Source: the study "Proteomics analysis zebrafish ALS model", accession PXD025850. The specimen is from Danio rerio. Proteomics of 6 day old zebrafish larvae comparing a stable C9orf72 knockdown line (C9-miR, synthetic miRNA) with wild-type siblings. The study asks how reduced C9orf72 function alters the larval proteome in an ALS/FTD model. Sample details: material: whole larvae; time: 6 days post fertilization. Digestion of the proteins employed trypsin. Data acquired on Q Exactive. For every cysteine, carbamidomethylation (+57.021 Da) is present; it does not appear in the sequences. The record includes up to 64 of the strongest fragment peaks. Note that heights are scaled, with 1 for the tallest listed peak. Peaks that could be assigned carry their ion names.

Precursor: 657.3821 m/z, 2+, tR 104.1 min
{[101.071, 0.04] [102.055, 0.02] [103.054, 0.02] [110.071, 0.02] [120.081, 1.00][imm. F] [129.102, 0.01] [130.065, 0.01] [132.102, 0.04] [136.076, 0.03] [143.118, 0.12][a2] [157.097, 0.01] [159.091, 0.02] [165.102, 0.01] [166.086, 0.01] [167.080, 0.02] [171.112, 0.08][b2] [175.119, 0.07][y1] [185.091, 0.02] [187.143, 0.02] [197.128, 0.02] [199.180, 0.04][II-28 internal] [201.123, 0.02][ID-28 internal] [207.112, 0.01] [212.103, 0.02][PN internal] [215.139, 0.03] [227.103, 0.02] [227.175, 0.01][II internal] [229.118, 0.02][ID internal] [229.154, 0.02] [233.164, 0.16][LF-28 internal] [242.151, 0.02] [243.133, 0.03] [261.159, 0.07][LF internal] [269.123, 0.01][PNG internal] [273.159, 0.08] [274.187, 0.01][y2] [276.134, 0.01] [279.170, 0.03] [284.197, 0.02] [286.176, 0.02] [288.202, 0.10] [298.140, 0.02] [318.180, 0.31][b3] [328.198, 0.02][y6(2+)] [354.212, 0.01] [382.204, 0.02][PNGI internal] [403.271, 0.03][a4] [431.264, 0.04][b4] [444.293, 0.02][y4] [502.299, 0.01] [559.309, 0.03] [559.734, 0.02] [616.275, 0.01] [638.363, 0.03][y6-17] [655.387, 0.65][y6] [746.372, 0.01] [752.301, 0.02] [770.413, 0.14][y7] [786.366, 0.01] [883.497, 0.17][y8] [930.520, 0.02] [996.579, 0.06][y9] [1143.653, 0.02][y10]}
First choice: GLFIIDPNGIVR (99%)
Mods: none
Elemental formula: C61H100N16O16
Monoisotopic mass: 1312.7503 Da
Intensity explained: 78%
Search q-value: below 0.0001
Precursor neutral mass: 1312.750 Da